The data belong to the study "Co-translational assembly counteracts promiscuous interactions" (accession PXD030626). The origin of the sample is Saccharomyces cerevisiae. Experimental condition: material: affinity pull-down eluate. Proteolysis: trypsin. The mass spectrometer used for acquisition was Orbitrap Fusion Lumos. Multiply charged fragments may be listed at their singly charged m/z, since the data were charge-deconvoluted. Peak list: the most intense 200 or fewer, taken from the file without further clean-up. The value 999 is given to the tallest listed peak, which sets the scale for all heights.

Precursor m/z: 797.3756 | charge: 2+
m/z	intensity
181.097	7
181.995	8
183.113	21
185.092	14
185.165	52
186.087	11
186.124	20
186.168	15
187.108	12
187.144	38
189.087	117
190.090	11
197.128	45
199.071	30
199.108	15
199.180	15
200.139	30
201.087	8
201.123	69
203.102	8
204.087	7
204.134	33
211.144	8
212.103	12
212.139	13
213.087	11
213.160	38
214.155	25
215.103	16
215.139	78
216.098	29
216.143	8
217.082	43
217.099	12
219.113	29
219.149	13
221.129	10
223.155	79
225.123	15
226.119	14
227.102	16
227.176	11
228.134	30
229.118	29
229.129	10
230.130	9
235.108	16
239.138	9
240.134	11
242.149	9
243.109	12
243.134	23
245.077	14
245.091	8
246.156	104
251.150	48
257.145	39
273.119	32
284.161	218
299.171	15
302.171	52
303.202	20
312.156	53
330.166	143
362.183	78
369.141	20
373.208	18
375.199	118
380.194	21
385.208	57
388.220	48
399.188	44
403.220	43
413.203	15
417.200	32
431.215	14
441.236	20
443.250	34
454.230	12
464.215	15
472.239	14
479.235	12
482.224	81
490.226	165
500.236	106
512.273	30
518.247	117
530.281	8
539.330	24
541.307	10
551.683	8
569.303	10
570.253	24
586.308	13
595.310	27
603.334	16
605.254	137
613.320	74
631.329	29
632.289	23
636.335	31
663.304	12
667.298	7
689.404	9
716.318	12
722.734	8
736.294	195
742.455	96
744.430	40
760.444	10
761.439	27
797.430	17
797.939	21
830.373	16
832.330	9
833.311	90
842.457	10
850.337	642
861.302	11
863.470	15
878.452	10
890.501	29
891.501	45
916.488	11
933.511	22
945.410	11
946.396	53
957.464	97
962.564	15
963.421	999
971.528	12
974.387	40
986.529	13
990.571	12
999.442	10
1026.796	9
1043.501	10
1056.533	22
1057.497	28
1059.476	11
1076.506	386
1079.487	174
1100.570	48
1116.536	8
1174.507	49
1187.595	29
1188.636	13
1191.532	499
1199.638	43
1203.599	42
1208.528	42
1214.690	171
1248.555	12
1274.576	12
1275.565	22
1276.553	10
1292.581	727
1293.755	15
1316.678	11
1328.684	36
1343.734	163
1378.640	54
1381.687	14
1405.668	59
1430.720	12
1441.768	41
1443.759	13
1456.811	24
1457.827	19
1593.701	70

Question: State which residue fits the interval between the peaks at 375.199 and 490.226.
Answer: Between the peaks lies a gap of 115.027, matching aspartate (D), for which the residue mass is 115.027.

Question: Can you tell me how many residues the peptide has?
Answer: Its length is 14 residues.

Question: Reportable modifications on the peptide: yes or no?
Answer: No modifications to list.

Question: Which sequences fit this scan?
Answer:
1) TSITDILNMDDEAR, near certain, 99%

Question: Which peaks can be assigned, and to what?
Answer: y2 246.156, y3 375.199, y4 490.226, y5 605.254, y6 736.294, y7 850.337, y8 963.421, y9 1076.506, y10 1191.532, y11 1292.581, y12 1405.668, b2 189.087, b3 302.171, b4 403.220, b5 518.247, b6 631.329, y2-NH3 229.129, y7-H2O 832.330, y7-NH3 833.311, y8-H2O 945.410, y8-NH3 946.396, y9-NH3 1059.476, y10-NH3 1174.507, y11-H2O 1274.576, y11-NH3 1275.565, b3-H2O 284.161, b4-H2O 385.208, b5-H2O 500.236, b6-H2O 613.320, a6 603.334, int SI-H2O 183.113, int IT-CO 187.144, int IT-H2O 197.128, int TD-H2O 199.071, int IL-CO 199.180, int LN-CO 200.139, int EA 201.087, int SI 201.123, int IT 215.139, int TD 217.082, int IL 227.176, int LN 228.134, int DI 229.118, int DE 245.077, int ITD-H2O 312.156, int ITD 330.166, int SITD 417.200, int ITDI 443.250, b2 13C 190.090, int IT 13C 216.143

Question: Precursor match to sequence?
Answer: The calculated value is m/z 797.3749, and the resulting error is +0.9 ppm.